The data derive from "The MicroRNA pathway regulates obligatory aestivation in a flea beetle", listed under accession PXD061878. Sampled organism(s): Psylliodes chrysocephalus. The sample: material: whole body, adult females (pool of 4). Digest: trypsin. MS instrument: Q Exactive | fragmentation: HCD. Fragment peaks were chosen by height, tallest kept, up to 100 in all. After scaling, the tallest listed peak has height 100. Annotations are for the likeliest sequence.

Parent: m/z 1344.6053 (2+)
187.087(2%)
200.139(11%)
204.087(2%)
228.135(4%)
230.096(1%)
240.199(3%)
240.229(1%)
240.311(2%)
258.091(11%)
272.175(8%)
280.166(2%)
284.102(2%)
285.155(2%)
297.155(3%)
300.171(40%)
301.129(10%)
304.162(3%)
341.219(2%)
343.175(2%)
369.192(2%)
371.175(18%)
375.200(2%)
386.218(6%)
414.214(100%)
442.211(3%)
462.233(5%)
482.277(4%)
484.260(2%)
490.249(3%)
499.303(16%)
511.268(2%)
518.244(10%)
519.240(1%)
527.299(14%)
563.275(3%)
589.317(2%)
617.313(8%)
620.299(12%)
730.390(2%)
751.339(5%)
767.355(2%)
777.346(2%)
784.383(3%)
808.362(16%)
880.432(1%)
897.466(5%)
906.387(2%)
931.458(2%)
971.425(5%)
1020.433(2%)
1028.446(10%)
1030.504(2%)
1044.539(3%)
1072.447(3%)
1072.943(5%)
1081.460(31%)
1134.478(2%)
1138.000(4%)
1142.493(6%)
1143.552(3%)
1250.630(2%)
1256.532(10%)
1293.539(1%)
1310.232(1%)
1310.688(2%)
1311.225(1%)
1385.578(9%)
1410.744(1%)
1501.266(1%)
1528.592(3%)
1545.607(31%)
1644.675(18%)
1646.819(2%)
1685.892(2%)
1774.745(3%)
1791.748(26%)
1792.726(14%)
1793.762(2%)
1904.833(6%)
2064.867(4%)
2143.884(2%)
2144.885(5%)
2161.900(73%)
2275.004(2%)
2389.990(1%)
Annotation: 304.162 = y2 | 375.200 = y3 | 462.233 = y4 | 563.275 = y5 | 620.299 = y6 | 751.339 = y7 | 808.362 = y8 | 971.425 = y9 | 1028.446 = y10 | 1142.493 = y11 | 1256.532 = y12 | 1385.578 = y13 | 1545.607 = y14 | 1644.675 = y15 | 1791.748 = y16 | 1904.833 = y17 | 2064.867 = y18 | 2161.900 = y19 | 1081.460 = y19^2+ | 2275.004 = y20 | 1138.000 = y20^2+ | 300.171 = b2 | 414.214 = b3 | 527.299 = b4 | 784.383 = b6 | 897.466 = b7 | 1044.539 = b8 | 1528.592 = y14-NH3 | 2143.884 = y19-H2O | 2144.885 = y19-NH3 | 1072.447 = y19-H2O^2+ | 1072.943 = y19-NH3^2+ | 767.355 = b6-NH3 | 880.432 = b7-NH3 | 272.175 = a2 | 386.218 = a3 | 499.303 = a4 | 200.139 = internal NI-CO | 228.135 = internal NI | 230.096 = internal PC(cam)-CO | 258.091 = internal PC(cam) | 301.129 = internal WN | 371.175 = internal IPC(cam) | 484.260 = internal IPC(cam)I | 511.268 = internal WNIP | 518.244 = internal PC(cam)IF | 617.313 = internal PC(cam)IFV | 777.346 = internal PC(cam)IFVC(cam)
Call: LWNIPC(cam)IFVC(cam)ENNGYGMGTSAER [high, 99%]
Backbone bonds with an ion: 20 of 22 | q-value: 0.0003 | Source protein: Pyruvate dehydrogenase E1 component subunit alpha (PSYICH_LOCUS2013, A0A9P0CGI7) | Species: Psylliodes chrysocephalus | Observed mass: 2687.196 Da | Order not fixed by the main ion series: L1-W2, E22-R23